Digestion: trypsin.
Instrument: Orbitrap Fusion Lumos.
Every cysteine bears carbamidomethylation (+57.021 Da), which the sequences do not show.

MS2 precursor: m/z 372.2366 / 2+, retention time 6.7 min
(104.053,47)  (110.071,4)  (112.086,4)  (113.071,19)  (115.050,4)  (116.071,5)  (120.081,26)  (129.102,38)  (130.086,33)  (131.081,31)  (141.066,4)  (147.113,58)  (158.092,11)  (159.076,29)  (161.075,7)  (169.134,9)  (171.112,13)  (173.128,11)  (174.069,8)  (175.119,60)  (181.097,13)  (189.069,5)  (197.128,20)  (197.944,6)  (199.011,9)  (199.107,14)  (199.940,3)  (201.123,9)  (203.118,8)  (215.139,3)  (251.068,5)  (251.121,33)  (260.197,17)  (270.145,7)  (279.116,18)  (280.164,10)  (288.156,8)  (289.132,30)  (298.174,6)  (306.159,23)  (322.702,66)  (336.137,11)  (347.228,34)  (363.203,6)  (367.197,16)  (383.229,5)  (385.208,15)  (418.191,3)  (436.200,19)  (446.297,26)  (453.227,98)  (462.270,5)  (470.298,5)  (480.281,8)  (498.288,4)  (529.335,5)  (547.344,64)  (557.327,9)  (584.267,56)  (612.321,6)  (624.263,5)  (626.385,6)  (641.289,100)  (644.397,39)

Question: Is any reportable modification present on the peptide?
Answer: No modifications to list.

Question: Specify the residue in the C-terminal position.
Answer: Lysine, i.e. K.

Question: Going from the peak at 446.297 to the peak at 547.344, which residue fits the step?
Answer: The match is threonine (T): gap 101.047, residue mass 101.048.

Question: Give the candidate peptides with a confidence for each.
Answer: VPTVSLK
Probability: 99%

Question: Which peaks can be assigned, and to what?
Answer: 129.102 (y1-H2O), 130.086 (y1-NH3), 147.113 (y1), 169.134 (a2), 197.128 (b2), 215.139 (y4-NH3++), 260.197 (y2), 270.145 (int(TVS-H2O)), 280.164 (b3-H2O), 288.156 (int(TVS)), 298.174 (b3), 322.702 (y6++), 347.228 (y3), 385.208 (int(PTVS)), 446.297 (y4), 498.288 (int(PTVSL)), 529.335 (y5-H2O), 547.344 (y5), 626.385 (y6-H2O), 644.397 (y6)